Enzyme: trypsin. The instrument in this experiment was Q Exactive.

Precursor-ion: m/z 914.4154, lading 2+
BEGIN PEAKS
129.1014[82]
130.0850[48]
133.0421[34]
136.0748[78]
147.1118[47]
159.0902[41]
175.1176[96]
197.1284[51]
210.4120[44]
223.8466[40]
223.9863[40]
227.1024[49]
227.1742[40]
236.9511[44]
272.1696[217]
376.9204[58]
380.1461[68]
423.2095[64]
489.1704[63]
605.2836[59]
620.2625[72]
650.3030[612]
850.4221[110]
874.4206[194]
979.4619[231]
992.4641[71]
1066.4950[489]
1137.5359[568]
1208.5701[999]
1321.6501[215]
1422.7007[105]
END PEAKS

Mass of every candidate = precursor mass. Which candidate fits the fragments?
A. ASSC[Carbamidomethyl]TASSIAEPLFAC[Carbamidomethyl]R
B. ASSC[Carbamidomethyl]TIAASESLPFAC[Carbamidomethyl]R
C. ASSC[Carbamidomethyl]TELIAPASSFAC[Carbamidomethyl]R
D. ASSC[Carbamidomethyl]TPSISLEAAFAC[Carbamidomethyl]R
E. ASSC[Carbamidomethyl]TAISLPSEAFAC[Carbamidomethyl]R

B, sequence ASSC[Carbamidomethyl]TIAASESLPFAC[Carbamidomethyl]R. A count of matched b and y ions gives 3 for A, 10 for B, 3 for C, 3 for D and 4 for E.

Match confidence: high
Interpreted peaks: y1 at 175.12; y5 at 650.30; y7 at 850.42; y8 at 979.46; y9 at 1066.50; y10 at 1137.54; y11 at 1208.57; y12 at 1321.65; y13 at 1422.70; b6 at 620.26; b5-H2O at 489.17; imm(C(cam)) at 133.04